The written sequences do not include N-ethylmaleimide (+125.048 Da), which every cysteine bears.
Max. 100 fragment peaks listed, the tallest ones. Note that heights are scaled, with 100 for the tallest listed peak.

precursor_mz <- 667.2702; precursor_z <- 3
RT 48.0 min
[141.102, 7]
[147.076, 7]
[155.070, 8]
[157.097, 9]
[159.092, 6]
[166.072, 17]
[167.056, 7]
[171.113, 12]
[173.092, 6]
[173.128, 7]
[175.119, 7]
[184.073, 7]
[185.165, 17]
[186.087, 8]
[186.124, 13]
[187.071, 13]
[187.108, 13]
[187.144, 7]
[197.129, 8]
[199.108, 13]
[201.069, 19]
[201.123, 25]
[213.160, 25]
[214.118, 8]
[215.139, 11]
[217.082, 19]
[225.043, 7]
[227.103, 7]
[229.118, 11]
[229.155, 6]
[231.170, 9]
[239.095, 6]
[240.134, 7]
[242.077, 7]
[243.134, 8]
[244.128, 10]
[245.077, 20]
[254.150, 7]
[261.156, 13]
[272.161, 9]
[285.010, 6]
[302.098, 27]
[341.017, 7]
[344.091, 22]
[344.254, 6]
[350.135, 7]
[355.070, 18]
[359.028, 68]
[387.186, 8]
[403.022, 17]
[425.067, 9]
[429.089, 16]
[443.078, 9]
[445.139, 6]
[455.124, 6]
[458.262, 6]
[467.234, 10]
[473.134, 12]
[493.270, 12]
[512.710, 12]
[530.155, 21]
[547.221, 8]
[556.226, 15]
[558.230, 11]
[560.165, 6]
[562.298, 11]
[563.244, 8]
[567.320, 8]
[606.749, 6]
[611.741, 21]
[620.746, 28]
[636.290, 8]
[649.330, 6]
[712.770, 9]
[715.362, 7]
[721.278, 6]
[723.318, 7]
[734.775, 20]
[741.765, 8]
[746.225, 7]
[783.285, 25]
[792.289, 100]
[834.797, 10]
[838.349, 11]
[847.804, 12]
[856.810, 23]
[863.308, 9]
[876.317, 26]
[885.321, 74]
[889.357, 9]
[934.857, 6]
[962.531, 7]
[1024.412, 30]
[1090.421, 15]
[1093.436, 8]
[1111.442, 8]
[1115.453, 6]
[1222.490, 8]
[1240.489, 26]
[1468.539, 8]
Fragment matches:
231.170 y2
889.357 y7
199.108 b2
636.290 b5
723.318 b6
838.349 b7
1024.412 b9
512.710 b9 2+
1111.442 b10
556.226 b10 2+
1240.489 b11
620.746 b11 2+
1468.539 b12
734.775 b12 2+
792.289 b13 2+
856.810 b14 2+
885.321 b15 2+
934.857 b16 2+
213.160 y2-H2O
1093.436 b10-H2O
547.221 b10-H2O 2+
611.741 b11-H2O 2+
783.285 b13-H2O 2+
847.804 b14-H2O 2+
876.317 b15-H2O 2+
171.113 a2
302.098 int DGE
445.139 int SEC
455.124 int ECD-H2O
473.134 int ECD
530.155 int CDEG
560.165 int SECD
Best candidate: TPYHHSDGESECDEGVL
Confidence in the match: 99%
PTMs: only the fixed ones | Chemical formula: C83H118N22O34S | Monoisotopic mass: 1998.7902 Da | Mass error: -0.7 ppm | Matched intensity: 46% | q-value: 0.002 | Protein match: Protein phosphatase inhibitor 2 (szy-2, Q9N537) | Protein positions: 80-96

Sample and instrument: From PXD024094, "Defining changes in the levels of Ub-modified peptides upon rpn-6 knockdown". Species of origin: Caenorhabditis elegans. Worms lysed in urea, trypsin digested, diGly (K-ε-GG) antibody enrichment of Ub-peptides, C18 StageTip cleanup, label-free LC-MS/MS on Q Exactive Plus. The digestion used trypsin. Note that fragmentation was by HCD.